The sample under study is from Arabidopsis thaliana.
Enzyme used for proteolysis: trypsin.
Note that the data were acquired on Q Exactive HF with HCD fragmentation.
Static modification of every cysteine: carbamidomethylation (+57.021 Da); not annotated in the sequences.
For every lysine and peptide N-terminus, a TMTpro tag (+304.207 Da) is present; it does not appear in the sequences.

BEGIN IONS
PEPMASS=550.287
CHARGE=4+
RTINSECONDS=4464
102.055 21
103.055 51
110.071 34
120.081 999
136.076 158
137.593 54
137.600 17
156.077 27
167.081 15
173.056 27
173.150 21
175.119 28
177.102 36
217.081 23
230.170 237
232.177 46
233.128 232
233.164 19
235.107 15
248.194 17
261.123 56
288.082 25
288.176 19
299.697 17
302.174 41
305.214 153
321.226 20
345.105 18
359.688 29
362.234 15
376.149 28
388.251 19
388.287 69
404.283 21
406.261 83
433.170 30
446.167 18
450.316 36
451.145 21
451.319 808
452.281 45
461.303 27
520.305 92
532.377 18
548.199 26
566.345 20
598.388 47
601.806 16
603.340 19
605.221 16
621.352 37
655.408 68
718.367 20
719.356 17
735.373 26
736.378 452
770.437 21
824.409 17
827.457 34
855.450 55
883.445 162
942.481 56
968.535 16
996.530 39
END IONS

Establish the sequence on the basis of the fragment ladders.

The precursor m/z of 550.287 at charge 4+ translates to a neutral mass of 2197.119 Da.

y ions: C-terminus first, starting mass water plus a proton (19.018):
y1 451.319: +432.301 = K(+304.21)
y2 598.388: +147.069 = F
y3 655.408: +57.020 = G
y4 770.437: +115.029 = D
y5 827.457: +57.020 = G
y6 942.481: +115.024 = tentatively D
Subtract the last y ion from the whole peptide (MH+): 1255.65 = residues not identified by this step

The b series goes from the N-terminus, and its starting value is a proton (1.007):
b1 406.261: +405.254 = T with the terminal +304.21
b2 520.305: +114.044 = N
b3 621.352: +101.047 = T
b4 736.378: +115.026 = D
b5 883.445: +147.067 = F
b6 996.530: +113.085 = L/I

Joining the ladders at b 996.530 and y 942.481: 260.12 = a gap, perhaps L/I + M(+15.99), or P + Y

Reading, N- to C-terminus: TNTDFL[260.12][115.024]GDGFK (unresolved stretches are given as masses). L is written for L/I.

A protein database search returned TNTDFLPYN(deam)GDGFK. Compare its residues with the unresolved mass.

260.12: PY, 260.116 by calculation
115.024: N(deam), 115.027 by calculation
The whole peptide comes to 2197.119 Da, against 2197.119 measured.

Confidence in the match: 98%
Matched peaks: 451.319 is y1, 598.388 is y2, 299.697 is y2^2, 655.408 is y3, 770.437 is y4, 827.457 is y5, 942.481 is y6, 601.806 is y8^2, 406.261 is b1, 520.305 is b2, 621.352 is b3, 736.378 is b4, 883.445 is b5, 996.530 is b6, 603.340 is b3-H2O, 718.367 is b4-H2O, 719.356 is b4-NH3, 855.450 is a5, 968.535 is a6, 173.056 is internal N(deam)G, 217.081 is internal TD, 233.128 is internal PY-CO, 261.123 is internal PY, 288.082 is internal N(deam)GD, 345.105 is internal N(deam)GDG, 376.149 is internal PYN(deam), 433.170 is internal PYN(deam)G, 451.145 is internal YN(deam)GD, 548.199 is internal PYN(deam)GD, 605.221 is internal PYN(deam)GDG, 120.081 is imm F, 136.076 is imm Y, 305.214 is tag ion